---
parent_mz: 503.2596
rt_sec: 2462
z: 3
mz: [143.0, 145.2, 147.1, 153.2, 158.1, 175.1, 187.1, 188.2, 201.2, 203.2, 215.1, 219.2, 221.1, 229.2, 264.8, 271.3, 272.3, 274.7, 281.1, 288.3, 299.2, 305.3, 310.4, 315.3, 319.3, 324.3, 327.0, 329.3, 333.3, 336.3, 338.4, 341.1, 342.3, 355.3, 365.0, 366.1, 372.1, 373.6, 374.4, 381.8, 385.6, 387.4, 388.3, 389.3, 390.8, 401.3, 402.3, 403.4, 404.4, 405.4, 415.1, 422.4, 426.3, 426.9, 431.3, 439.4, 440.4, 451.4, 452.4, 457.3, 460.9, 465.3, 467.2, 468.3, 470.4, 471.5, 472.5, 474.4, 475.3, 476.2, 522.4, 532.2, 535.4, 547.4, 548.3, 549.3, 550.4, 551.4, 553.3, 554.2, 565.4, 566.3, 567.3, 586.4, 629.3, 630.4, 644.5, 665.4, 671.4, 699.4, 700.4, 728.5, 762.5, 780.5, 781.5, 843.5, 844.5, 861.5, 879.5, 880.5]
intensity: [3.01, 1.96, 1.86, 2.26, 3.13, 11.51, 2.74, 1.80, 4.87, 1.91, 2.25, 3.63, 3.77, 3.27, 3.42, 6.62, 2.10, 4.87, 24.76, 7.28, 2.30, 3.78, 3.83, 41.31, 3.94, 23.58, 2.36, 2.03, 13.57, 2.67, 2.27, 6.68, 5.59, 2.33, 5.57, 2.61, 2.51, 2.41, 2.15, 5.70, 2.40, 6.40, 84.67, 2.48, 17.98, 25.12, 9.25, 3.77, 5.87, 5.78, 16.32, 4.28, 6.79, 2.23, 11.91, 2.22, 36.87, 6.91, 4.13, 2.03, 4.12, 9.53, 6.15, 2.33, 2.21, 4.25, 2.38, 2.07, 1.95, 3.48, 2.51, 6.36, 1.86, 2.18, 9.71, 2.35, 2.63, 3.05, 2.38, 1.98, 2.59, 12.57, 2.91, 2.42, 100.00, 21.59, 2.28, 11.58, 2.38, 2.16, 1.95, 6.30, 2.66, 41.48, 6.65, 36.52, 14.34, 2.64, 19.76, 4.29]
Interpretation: (+304.21)-C(+57.02)TVDVPEDLR
Confidence in the match: firm
Elemental formula: C56[13C]7H106N17[15N]O22S
Monoisotopic mass: 1506.7655 Da
Error: -5.6 ppm
Share of listed intensity explained: 52%
Bond coverage: 8 of 9
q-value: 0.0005
Measured neutral mass: 1506.757 Da
Order not fixed by the main ion series: E7-D8
Ion assignments: 629.3 is y5 | 780.5 is b4 | 315.3 is y5^2 | 440.4 is b5^2 | 843.5 is y7 | 630.4 is y5 isotope | 879.5 is b5 | 390.8 is b4^2 | 844.5 is y7 isotope | 333.3 is b3^2 | 566.3 is b2 | 431.3 is b5-H2O^2 | 665.4 is b3 | 175.1 is y1 | 548.3 is b2-H2O | 465.3 is b1 | 288.3 is y2 | 781.5 is b4 isotope | 532.2 is y4 | 728.5 is y6 | 880.5 is b5 isotope | 567.3 is b2 isotope | 522.4 is y9^2 | 549.3 is b2-H2O isotope

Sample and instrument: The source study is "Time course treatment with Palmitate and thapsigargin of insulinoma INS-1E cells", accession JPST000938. Material from Rattus rattus was analysed. Experimental condition: material: INS-1E insulinoma cells; strain: INS-1E. Protein digestion was performed with trypsin. The spectra come from LTQ Orbitrap Velos, and fragmentation was by CID. MS2 resolution: low (0.5 m/z tolerance).